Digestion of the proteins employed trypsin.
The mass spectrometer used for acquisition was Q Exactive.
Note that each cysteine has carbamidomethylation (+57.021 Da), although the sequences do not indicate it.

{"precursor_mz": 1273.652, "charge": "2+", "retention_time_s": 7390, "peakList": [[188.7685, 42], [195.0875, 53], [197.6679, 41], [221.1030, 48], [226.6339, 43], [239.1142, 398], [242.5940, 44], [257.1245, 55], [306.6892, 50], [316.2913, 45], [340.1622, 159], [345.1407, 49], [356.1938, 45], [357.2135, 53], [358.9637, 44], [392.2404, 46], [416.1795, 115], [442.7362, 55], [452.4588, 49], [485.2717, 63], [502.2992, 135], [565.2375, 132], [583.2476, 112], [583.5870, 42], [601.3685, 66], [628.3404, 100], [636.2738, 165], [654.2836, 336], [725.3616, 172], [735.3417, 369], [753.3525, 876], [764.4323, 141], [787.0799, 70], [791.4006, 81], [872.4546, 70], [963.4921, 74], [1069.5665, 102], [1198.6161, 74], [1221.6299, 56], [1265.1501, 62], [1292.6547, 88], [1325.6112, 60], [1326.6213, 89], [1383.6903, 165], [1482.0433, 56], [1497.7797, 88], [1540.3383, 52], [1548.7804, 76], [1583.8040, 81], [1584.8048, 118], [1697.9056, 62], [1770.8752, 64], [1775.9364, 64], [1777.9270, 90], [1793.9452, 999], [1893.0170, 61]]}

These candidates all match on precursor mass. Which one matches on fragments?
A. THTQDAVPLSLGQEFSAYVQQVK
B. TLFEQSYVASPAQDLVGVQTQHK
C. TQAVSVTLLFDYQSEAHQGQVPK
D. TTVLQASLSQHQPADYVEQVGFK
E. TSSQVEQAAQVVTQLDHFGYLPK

A; THTQDAVPLSLGQEFSAYVQQVK. How many b and y ions match? 15 for A, 0 for B, 0 for C, 0 for D and 0 for E.

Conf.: near certain
Matched peaks: y16 at 1793.9452; b7 at 753.3525; b2 at 239.1142; b7-H2O at 735.3417; b6 at 654.2836; a7 at 725.3616; b6-H2O at 636.2738; y12 at 1383.6903; b3 at 340.1622; y6 at 764.4323; y4 at 502.2992; b5-H2O at 565.2375; y14 isotope at 1584.8048; int TQDA at 416.1795; b5 at 583.2476; y9 at 1069.5665; y14 at 1583.8040; y10 at 1198.6161; b9 at 963.4921; y5 at 601.3685; y16-H2O at 1775.9364; y4-NH3 at 485.2717; y17 at 1893.0170; int QQ at 257.1245; y3-NH3 at 357.2135; int TQD at 345.1407; b2-H2O at 221.1030; int VQQ at 356.1938